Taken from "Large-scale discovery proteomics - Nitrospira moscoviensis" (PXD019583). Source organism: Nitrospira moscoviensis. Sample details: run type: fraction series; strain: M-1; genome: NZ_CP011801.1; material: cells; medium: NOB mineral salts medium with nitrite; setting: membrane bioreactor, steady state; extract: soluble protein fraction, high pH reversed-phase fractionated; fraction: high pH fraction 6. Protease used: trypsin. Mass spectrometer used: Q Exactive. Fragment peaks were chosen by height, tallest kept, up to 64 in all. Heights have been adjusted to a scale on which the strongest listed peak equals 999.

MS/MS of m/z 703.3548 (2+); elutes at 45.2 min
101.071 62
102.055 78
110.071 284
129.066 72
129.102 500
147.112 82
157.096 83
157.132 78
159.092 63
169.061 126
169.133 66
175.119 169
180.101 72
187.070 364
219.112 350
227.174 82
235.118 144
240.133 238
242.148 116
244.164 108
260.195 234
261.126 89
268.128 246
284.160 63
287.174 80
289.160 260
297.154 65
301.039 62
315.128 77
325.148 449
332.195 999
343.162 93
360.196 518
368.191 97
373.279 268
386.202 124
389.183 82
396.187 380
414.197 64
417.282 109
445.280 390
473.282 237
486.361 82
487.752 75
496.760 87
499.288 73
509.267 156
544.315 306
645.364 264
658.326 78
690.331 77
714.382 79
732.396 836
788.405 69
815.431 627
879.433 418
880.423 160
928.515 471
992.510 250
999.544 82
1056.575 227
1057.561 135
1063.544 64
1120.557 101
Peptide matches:
1. EGVGALM[+15.9949]STAIAGGR | 0.99
Precursor error: -5.7 ppm | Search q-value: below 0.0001 | Species: Nitrospira moscoviensis
Labelled peaks:
- y1, 175.119
- y3, 289.160
- y4, 360.196
- y5, 473.282
- y6, 544.315
- y7, 645.364
- y8, 732.396
- y9, 879.433
- y10, 992.510
- y10++, 496.760
- y11, 1063.544
- y12, 1120.557
- b2, 187.070
- b4, 343.162
- b5, 414.197
- y8-H2O, 714.382
- y9-CH4SO, 815.431
- y10-CH4SO, 928.515
- y10-H2O++, 487.752
- y12-CH4SO, 1056.575
- b2-H2O, 169.061
- b3-H2O, 268.128
- b4-H2O, 325.148
- b5-H2O, 396.187
- b6-H2O, 509.267
- a1, 102.055
- a5, 386.202
- internal GA-CO, 101.071
- internal GA, 129.066
- internal GV-CO, 129.102
- internal GV, 157.096
- internal GAL, 242.148
- internal LM[+15.9949], 261.126
- internal GALM[+15.9949], 389.183